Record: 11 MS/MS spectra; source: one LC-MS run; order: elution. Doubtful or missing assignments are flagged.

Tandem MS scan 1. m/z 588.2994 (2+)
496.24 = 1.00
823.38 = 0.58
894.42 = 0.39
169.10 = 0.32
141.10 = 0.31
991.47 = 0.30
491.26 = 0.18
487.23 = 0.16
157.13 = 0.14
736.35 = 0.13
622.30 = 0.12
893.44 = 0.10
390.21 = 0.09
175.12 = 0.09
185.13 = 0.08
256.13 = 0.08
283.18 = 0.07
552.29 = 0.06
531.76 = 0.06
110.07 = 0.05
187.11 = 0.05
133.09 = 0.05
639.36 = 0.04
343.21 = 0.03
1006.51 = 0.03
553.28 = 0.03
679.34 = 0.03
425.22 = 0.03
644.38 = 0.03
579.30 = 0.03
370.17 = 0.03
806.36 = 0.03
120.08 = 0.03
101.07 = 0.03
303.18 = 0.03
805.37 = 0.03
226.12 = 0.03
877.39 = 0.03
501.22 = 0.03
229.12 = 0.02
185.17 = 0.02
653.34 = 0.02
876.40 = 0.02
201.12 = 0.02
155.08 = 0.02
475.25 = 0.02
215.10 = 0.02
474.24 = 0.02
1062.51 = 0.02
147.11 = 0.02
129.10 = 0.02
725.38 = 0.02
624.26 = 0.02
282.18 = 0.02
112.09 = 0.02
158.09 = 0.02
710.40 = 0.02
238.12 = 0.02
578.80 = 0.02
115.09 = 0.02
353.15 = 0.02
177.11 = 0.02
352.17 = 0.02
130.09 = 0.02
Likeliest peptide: LAPASNMTSQR (0.99)
PTMs: none | Elemental formula: C47H82N16O17S | Theoretical neutral mass: 1174.5765 Da | Mass error: +6.6 ppm | From protein: Nuclear receptor coactivator 5 (NCOA5, Q9HCD5)
Marked peaks:
immonium Q: 101.07
immonium R-NH3: 112.09
internal AP-CO: 141.10
a2: 157.13
y1-NH3: 158.09
internal AP: 169.10
y1: 175.12
b2: 185.13
internal PAS-H2O: 238.12
internal PAS: 256.13
b3: 282.18
y2: 303.18
internal PASN: 370.17
y3: 390.21
y4-NH3: 474.24
y9-H2O^2: 487.23
y4: 491.26
y9^2: 496.24
internal PASNM: 501.22
y10^2: 531.76
prec-H2O^2: 579.30
y5: 622.30
y6: 736.35
y7-H2O: 805.37
y7: 823.38
y8-H2O: 876.40
y8-NH3: 877.39
y8: 894.42
y9: 991.47
y10: 1062.51

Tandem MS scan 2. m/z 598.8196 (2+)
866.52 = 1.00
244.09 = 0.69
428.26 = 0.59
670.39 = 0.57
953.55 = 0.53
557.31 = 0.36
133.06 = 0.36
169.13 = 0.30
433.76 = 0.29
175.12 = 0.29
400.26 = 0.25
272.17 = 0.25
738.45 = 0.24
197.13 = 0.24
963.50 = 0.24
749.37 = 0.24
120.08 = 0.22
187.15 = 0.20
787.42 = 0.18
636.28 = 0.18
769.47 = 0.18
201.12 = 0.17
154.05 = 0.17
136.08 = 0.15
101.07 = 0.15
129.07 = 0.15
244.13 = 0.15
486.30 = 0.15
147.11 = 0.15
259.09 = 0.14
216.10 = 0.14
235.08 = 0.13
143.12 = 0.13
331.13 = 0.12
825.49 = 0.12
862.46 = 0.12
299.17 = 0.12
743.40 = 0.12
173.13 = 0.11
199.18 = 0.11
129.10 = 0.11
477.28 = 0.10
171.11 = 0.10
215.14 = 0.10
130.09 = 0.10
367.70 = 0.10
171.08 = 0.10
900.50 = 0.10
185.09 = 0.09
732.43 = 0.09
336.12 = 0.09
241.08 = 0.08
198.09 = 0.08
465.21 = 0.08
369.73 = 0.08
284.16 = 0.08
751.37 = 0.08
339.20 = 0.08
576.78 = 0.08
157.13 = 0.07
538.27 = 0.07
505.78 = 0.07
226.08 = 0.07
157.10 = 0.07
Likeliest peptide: N(+0.98)QSPVLEPVGR (0.60); else NQ(+0.98)SPVLEPVGR (0.35)
Too few site-determining ions to place the modification firmly.
From protein: Ribosomal protein S6 kinase alpha-3 (RPS6KA3, P51812)
Marked peaks for the leading candidate:
immonium Q: 101.07
internal VG-CO: 129.10
internal VG: 157.10
internal PV-CO: 169.13
y1: 175.12
internal SP: 185.09
internal PV: 197.13
a2: 216.10
b2-H2O: 226.08
b2: 244.09
internal SPV: 284.16
b3: 331.13
y4: 428.26
y8^2: 433.76
y9^2: 477.28
y5: 557.31
y6: 670.39
b7-H2O: 751.37
y8: 866.52
y9: 953.55

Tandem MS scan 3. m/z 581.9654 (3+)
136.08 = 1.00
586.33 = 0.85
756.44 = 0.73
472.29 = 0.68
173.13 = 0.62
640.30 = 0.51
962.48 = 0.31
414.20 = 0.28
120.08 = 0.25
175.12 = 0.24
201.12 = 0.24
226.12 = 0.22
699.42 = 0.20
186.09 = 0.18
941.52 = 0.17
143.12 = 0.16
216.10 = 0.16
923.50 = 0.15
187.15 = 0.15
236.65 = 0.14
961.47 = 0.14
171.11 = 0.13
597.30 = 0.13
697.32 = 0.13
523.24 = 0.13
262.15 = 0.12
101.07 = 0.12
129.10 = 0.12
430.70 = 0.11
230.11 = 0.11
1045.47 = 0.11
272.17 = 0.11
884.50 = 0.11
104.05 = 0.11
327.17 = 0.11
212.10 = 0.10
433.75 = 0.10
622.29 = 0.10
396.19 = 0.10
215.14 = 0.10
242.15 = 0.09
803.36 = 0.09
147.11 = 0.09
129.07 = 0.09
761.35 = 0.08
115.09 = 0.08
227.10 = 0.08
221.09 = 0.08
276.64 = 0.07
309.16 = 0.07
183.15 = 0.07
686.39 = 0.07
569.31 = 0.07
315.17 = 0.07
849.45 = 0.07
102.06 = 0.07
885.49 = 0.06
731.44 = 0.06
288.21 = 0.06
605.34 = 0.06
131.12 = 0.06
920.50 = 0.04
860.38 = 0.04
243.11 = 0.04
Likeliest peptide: PQTSPEYGQGINPISR (0.99)
PTMs: none | Elemental formula: C75H118N22O26 | Theoretical neutral mass: 1742.8588 Da | Mass error: +8.9 ppm | From protein: Double-stranded RNA-binding protein Staufen homolog 1 (STAU1, O95793)
Marked peaks:
immonium Q: 101.07
immonium E: 102.06
immonium Y: 136.08
internal GI-CO: 143.12
internal GI: 171.11
internal IS-CO: 173.13
y1: 175.12
internal GQ: 186.09
internal IS: 201.12
internal NP: 212.10
internal YG: 221.09
b2: 226.12
internal PE: 227.10
internal QT: 230.11
y4^2: 236.65
internal GQG: 243.11
y2: 262.15
b3-H2O: 309.16
b3: 327.17
b4-H2O: 396.19
b4: 414.20
y8-H2O^2: 433.75
y4: 472.29
y5-NH3: 569.31
y5: 586.33
b6-H2O: 622.29
b6: 640.30
y6: 699.42
y7: 756.44
b7: 803.36
b8: 860.38
y8: 884.50
y9: 941.52
b10: 1045.47

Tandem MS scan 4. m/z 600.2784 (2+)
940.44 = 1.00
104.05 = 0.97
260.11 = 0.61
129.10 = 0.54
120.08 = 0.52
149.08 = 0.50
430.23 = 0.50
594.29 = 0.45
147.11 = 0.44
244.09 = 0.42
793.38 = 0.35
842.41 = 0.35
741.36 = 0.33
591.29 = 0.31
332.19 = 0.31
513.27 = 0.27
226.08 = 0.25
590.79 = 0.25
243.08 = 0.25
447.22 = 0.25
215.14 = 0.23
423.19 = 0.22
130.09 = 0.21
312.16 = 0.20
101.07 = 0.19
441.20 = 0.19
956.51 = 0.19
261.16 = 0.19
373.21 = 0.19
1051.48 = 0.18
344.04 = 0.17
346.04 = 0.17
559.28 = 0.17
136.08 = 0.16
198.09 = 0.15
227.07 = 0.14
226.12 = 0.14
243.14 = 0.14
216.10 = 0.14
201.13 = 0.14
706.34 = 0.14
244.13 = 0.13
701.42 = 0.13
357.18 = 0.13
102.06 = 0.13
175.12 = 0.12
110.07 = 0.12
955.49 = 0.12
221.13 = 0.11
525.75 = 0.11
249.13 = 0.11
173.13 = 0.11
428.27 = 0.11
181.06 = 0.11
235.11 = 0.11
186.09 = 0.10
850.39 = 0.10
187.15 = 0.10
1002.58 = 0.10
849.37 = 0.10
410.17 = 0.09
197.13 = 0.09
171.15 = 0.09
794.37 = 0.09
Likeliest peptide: QDITFFDANK selected as M+1 (0.90)
PTMs: none | Elemental formula: C54H79N13O18 | Theoretical neutral mass: 1197.5666 Da | From protein: Mitochondrial potassium channel ATP-binding subunit (ABCB8, Q9NUT2)
Marked peaks:
a1: 101.07
immonium F: 120.08
y1-H2O: 129.10
y1-NH3: 130.09
y1: 147.11
a2: 216.10
b2-H2O: 226.08
b2-NH3: 227.07
b2: 244.09
y2-NH3: 244.13
y2: 261.16
y3: 332.19
b3: 357.18
internal FFD: 410.17
b4-NH3: 441.20
y4: 447.22
prec-H2O^2: 590.79
prec-H2O^2 iso1: 591.29
y5: 594.29
y6: 741.36
y7: 842.41
y8: 955.49
Probable second peptide in the scan: MQFSFEGPEK, 2+, precursor 600.27. Ions: b2 260.11, y3 373.21, y4 430.23, y5 559.28, y6 706.34, y7 793.38, y8 940.44

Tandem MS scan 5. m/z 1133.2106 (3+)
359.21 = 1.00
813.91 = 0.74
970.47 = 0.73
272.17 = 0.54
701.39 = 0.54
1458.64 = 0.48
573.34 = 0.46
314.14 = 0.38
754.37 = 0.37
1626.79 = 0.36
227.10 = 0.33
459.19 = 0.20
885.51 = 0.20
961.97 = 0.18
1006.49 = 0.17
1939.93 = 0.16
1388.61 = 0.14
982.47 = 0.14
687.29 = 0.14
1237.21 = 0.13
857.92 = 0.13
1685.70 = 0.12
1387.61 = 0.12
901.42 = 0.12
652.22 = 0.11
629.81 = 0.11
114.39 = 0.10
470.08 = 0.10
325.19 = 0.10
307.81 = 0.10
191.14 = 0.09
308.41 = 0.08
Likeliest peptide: EPSYPMPVQETQAPESPGENSEQALQTLSPR (0.90)
PTMs: none | Elemental formula: C144H225N39O54S | Theoretical neutral mass: 3396.5780 Da | Mass error: +9.4 ppm | From protein: Mitochondrial antiviral-signaling protein (MAVS, Q7Z434)
Marked peaks:
b2: 227.10
y2: 272.17
b3: 314.14
internal PVQ: 325.19
y3: 359.21
b4-H2O: 459.19
y5: 573.34
b6-H2O: 687.29
y6: 701.39
y15^2: 813.91
y8: 885.51
b8: 901.42
y18-NH3^2: 961.97
y18^2: 970.47
b12: 1387.61
b12 iso1: 1388.61
b13: 1458.64
y15: 1626.79
y18: 1939.93

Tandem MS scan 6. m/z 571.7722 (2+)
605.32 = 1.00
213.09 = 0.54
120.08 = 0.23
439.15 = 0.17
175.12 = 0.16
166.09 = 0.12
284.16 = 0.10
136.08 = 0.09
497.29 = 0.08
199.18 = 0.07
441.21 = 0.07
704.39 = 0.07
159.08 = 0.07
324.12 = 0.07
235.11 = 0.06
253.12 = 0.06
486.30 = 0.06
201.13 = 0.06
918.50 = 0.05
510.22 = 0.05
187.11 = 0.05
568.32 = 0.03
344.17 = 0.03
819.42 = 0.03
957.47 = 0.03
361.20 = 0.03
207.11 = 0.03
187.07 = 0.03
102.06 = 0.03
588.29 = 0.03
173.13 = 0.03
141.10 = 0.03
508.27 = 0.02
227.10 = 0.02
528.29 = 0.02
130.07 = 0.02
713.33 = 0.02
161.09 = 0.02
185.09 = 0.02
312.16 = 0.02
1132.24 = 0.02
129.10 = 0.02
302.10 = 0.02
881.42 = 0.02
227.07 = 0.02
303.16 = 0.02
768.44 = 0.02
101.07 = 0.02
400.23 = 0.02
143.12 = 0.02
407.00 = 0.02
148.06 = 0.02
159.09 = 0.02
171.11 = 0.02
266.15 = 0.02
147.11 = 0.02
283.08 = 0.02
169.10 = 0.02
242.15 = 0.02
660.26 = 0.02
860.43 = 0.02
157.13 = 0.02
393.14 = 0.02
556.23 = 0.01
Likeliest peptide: (-17.03)-QDPDVPFWR (0.99)
PTMs: cyclisation to pyroglutamate on the N-terminus | Elemental formula: C54H71N13O15 | Theoretical neutral mass: 1141.5193 Da | Mass error: +9.3 ppm | From protein: Enhancer of mRNA-decapping protein 4 (EDC4, Q6P2E9)
Marked peaks:
immonium Q: 101.07
immonium F: 120.08
immonium W: 159.09
y1: 175.12
internal DP-CO: 185.09
internal DP: 213.09
b2: 227.07
y4^2: 303.16
internal PDV: 312.16
b3: 324.12
y2-NH3: 344.17
y2: 361.20
b4: 439.15
y3: 508.27
y4-NH3: 588.29
y4: 605.32
y5: 704.39
y6: 819.42

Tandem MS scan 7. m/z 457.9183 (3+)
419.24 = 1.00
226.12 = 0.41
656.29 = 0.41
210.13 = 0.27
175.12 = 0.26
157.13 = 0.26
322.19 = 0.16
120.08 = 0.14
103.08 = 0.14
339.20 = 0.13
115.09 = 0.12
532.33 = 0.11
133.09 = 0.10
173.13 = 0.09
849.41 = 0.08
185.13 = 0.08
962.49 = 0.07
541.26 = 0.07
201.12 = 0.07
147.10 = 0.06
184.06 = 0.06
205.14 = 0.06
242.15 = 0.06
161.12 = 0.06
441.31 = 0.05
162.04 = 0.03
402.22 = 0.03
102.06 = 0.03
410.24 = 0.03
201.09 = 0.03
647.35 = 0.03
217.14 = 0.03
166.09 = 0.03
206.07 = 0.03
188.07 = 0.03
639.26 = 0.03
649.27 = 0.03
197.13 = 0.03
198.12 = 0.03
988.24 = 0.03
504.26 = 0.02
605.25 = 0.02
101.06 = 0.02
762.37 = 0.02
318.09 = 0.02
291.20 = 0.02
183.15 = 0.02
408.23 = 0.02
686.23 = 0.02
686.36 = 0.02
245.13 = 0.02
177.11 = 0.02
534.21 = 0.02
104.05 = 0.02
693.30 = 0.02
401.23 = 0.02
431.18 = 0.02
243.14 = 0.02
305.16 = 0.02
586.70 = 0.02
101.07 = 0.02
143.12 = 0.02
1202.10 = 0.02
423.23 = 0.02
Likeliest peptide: ALPQLSDDIPFR (0.99)
PTMs: none | Elemental formula: C62H98N16O19 | Theoretical neutral mass: 1370.7194 Da | Mass error: +9.9 ppm | From protein: Endoplasmic reticulum lectin 1 (ERLEC1, Q96DZ1)
Marked peaks:
immonium Q: 101.07
immonium F: 120.08
a2: 157.13
internal LS-CO: 173.13
y1: 175.12
b2: 185.13
internal PQ-CO: 198.12
internal LS: 201.12
y3^2: 210.13
internal PF-CO: 217.14
internal PQ: 226.12
internal QL: 242.15
internal PF: 245.13
y2-NH3: 305.16
internal SDD: 318.09
y2: 322.19
internal LPQ: 339.20
y3-H2O: 401.23
y3-NH3: 402.22
b4: 410.24
y3: 419.24
internal LSDD: 431.18
y4: 532.33
internal PQLSD: 541.26
y5: 647.35
internal PQLSDD: 656.29
y6: 762.37
y7: 849.41
y8: 962.49

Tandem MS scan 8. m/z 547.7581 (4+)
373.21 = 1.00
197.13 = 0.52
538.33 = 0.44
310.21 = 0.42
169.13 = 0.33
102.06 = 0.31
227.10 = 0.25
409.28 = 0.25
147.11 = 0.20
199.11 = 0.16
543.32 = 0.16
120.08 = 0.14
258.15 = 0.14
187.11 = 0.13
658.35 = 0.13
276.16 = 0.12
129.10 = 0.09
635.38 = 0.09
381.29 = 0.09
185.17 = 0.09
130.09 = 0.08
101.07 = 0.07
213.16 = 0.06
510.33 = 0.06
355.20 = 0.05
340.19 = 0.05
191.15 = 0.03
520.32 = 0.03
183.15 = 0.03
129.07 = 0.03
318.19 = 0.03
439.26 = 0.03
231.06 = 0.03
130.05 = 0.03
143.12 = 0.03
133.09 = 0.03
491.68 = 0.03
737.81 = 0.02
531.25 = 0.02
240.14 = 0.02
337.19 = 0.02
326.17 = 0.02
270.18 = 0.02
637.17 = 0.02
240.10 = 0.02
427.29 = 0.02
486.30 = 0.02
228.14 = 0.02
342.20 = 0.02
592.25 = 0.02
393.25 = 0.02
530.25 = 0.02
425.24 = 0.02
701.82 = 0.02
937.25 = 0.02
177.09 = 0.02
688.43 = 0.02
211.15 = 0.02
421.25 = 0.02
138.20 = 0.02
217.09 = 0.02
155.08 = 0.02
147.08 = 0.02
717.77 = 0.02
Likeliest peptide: PVIVEPMEQ(+0.98)FDDEDGLPEK (0.90); else PVIVEPMEQFDDEDGLPEK selected as M+1 (0.05)
Deamidation and a 13C precursor both add about 1 Da.
PTMs: deamidation on Q9 | Elemental formula: C96H146N20O36S | Theoretical neutral mass: 2186.9929 Da | Mass error: +4.7 ppm | From protein: Paraspeckle component 1 (PSPC1, Q8WXF1)
Marked peaks for the leading candidate:
immonium E: 102.06
immonium F: 120.08
y1-H2O: 129.10
y1-NH3: 130.09
y1: 147.11
a2: 169.13
internal LP-CO: 183.15
internal VI-CO: 185.17
y3^2: 187.11
b2: 197.13
internal EP-CO: 199.11
internal LP: 211.15
internal VI: 213.16
internal EP: 227.10
internal DD: 231.06
y2-H2O: 258.15
y2: 276.16
b3: 310.21
internal VEP: 326.17
internal LPE: 340.19
internal IVE: 342.20
y3-H2O: 355.20
y3: 373.21
a4: 381.29
b4: 409.28
internal IVEP: 439.26
a5: 510.33
b5-H2O: 520.32
b5: 538.33
y5: 543.32
b6: 635.38
y6: 658.35

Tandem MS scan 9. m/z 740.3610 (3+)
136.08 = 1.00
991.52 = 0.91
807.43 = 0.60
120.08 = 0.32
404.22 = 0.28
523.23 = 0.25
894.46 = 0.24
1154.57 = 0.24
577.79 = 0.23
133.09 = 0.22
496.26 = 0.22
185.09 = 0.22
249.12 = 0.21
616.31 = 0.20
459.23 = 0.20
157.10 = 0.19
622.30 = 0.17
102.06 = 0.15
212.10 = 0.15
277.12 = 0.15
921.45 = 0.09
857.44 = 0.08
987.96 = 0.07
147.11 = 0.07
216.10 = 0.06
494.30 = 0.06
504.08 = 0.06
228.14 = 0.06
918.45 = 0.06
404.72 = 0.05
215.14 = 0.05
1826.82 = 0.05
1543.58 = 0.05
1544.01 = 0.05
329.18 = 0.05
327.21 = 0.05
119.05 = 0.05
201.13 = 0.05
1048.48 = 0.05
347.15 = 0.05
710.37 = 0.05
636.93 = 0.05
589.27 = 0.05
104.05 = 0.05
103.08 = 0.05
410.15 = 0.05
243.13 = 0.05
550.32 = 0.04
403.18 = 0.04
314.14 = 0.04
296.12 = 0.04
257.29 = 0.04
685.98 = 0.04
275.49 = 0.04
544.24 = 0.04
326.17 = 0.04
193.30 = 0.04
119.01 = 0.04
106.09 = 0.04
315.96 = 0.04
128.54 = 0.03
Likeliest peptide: FESIMTNLEYPSPSEVFTK (0.90)
PTMs: none | Elemental formula: C101H151N21O33S | Theoretical neutral mass: 2218.0504 Da | Mass error: +4.9 ppm | From protein: Centromere/kinetochore protein zw10 homolog (ZW10, O43264)
Marked peaks:
immonium E: 102.06
immonium M: 104.05
immonium F: 120.08
immonium Y: 136.08
y1: 147.11
internal PS-CO: 157.10
internal PS: 185.09
internal SI: 201.13
internal LE-CO: 215.14
internal TN: 216.10
internal NL: 228.14
internal LE: 243.13
a2: 249.12
b2: 277.12
internal PSE-H2O: 296.12
internal PSE: 314.14
internal TNL: 329.18
y7^2: 404.22
b4-H2O: 459.23
y4: 494.30
y9^2: 496.26
y10^2: 577.79
y6: 710.37
y7: 807.43
y8: 894.46
b8-H2O: 918.45
y9: 991.52
b9-NH3: 1048.48
y10: 1154.57

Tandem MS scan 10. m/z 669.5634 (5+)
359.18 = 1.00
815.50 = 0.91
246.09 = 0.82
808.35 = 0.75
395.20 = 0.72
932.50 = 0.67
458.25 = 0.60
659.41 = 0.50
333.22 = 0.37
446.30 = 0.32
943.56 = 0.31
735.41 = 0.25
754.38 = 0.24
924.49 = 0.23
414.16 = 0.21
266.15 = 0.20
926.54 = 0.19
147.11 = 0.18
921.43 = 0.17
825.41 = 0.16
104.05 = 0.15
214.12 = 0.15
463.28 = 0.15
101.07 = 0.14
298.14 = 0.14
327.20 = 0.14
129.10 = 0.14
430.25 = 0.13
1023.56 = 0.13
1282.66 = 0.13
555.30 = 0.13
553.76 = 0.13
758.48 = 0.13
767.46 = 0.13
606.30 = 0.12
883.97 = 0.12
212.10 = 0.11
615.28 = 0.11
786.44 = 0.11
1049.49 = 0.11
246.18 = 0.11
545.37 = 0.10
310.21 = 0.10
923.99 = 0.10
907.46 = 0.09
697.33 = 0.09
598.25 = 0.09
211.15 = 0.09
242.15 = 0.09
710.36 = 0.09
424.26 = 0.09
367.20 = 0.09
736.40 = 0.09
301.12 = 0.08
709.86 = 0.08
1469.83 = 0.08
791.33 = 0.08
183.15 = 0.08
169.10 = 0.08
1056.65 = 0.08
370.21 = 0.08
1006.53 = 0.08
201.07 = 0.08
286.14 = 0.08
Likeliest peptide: MNIVPIVNTNDAVVPPAEPNSDLQGVNVISVK (0.99)
PTMs: none | Elemental formula: C146H243N39O48S | Theoretical neutral mass: 3342.7493 Da | Mass error: +9.3 ppm | From protein: Delta-1-pyrroline-5-carboxylate synthase (ALDH18A1, P54886)
Marked peaks:
immonium Q: 101.07
immonium M: 104.05
y1-H2O: 129.10
y1: 147.11
internal PA: 169.10
internal PI-CO: 183.15
internal PI: 211.15
internal PN: 212.10
internal VN: 214.12
internal LQ: 242.15
b2: 246.09
y2: 246.18
internal PPA: 266.15
internal DAV: 286.14
internal PAE: 298.14
internal NDA: 301.12
internal IVP: 310.21
internal NIV: 327.20
y3: 333.22
b3: 359.18
internal GVNV: 370.21
internal PPAE: 395.20
internal PNSD: 414.16
internal NIVP: 424.26
a4: 430.25
y4: 446.30
b4: 458.25
y9-H2O^2: 463.28
y5: 545.37
b5: 555.30
internal PPAEPN: 606.30
y6: 659.41
y14^2: 735.41
y7: 758.48
b7: 767.46
y8: 815.50
y17^2: 883.97
y18-NH3^2: 923.99
y9-NH3: 926.54
y18^2: 932.50
y9: 943.56
y10: 1056.65
b12: 1282.66

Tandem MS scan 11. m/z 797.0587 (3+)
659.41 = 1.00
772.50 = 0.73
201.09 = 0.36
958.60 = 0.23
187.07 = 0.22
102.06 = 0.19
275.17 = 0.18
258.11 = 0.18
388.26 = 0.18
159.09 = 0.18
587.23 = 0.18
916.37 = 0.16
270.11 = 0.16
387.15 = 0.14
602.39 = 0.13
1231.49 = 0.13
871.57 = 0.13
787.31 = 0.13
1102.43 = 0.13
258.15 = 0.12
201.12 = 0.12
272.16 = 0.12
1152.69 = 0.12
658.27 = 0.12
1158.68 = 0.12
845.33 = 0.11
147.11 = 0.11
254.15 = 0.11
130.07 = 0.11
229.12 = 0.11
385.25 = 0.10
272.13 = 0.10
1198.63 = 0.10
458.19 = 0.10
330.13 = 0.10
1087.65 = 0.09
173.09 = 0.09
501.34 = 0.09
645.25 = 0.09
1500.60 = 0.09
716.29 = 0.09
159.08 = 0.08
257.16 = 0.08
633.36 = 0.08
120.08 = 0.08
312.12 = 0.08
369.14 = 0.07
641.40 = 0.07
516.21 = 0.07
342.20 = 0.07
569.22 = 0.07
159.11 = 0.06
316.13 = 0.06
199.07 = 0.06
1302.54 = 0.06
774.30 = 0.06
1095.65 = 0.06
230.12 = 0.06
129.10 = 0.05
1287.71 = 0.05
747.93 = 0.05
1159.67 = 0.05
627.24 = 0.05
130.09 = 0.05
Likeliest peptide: GEAEAEAEEWEAESVLGTLLQK (0.99)
PTMs: none | Elemental formula: C103H161N25O40 | Theoretical neutral mass: 2388.1333 Da | Mass error: +8.8 ppm | From protein: Dual specificity protein phosphatase 9 (DUSP9, Q99956)
Marked peaks:
immonium E: 102.06
y1-H2O: 129.10
y1-NH3: 130.09
y1: 147.11
a2: 159.08
immonium W: 159.09
internal EA-CO: 173.09
b2: 187.07
internal EA: 201.09
a3: 230.12
internal LGT-H2O: 254.15
y2-H2O: 257.16
b3: 258.11
y2-NH3: 258.15
internal AEA: 272.13
internal LGT: 272.16
y2: 275.17
internal EAE-H2O: 312.12
internal EW: 316.13
internal EAE: 330.13
b4-H2O: 369.14
internal LGTL: 385.25
b4: 387.15
y3: 388.26
b5: 458.19
y4: 501.34
internal AEEW: 516.21
b6-H2O: 569.22
b6: 587.23
y5: 602.39
y6-H2O: 641.40
b7: 658.27
y6: 659.41
y7: 772.50
b8: 787.31
y8: 871.57
b9: 916.37
y9: 958.60
y10: 1087.65
b10: 1102.43
y11: 1158.68
b11: 1231.49
y12: 1287.71
b14-H2O: 1500.60

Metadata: The sample originates from Homo sapiens. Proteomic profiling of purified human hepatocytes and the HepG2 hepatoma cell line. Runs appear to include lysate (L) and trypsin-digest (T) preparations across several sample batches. Recorded for this sample: method: Q Exactive, LC-MS/MS. Peptides were produced with trypsin as the protease. The peptide ions were fragmented by HCD.